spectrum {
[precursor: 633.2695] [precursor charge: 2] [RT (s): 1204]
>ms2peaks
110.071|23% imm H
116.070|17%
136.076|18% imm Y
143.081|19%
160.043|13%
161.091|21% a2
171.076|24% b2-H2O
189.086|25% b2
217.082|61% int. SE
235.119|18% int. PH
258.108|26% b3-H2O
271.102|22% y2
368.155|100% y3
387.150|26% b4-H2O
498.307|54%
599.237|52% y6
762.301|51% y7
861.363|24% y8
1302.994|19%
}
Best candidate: STSEVYGSSPHD
Confidence: 99%
PTMs: none; Calculated monoisotopic mass: 1264.5208 Da; Explained intensity: 80%; Bond coverage: 6 of 11; Neutral mass: 1264.524 Da

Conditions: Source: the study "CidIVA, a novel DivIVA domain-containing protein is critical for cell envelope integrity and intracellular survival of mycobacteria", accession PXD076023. Sample details: organism: Mycobacterium smegmatis; material: cell lysate immunoprecipitate; treatment: anti-FLAG pull-down; time: 12 h growth. Proteolysis: trypsin. MS instrument: orbitrap | fragmentation: HCD.